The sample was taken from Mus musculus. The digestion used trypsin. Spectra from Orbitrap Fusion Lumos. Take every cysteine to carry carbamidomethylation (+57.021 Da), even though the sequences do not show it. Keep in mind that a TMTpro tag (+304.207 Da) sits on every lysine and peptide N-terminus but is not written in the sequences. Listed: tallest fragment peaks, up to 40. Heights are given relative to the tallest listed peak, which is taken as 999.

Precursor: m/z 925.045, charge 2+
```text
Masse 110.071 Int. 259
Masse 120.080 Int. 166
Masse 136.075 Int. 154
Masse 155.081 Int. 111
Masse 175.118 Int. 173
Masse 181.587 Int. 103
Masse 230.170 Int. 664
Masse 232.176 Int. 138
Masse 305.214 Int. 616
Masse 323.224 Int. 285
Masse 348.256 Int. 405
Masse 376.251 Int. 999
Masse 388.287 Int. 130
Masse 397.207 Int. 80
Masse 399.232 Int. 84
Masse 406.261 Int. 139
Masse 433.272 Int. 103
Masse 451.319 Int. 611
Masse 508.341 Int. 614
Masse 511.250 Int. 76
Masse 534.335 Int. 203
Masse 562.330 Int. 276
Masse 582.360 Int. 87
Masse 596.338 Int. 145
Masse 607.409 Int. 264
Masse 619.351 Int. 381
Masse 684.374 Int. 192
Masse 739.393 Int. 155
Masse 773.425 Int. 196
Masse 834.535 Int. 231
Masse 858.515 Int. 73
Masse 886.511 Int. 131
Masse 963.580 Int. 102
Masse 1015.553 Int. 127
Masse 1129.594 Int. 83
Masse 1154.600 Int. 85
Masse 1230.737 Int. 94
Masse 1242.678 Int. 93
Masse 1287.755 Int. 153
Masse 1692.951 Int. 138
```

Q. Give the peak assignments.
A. y1 +K at 451.319; y2 +G at 508.341; y3 +V at 607.409; y6 +GGI at 834.535; y7 +E at 963.580; y10 +PGL at 1230.737; y11 +G at 1287.755; b1 +A at 376.251; b2 +W at 562.330; b3 +G at 619.351; b5 +PG at 773.425; b6 +L at 886.511; b7 +E at 1015.553; b9 +GG at 1129.594; b10 +I at 1242.678; a1 at 348.256; a2 at 534.335; a6 at 858.515; internal-GP at 155.081; internal-PGLE at 397.207; internal-PGLEGG at 511.250; tag ion at 305.214

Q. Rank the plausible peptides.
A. AWGPGLEGGIVGK
ID confidence: almost certain, 99%
Alternatives: -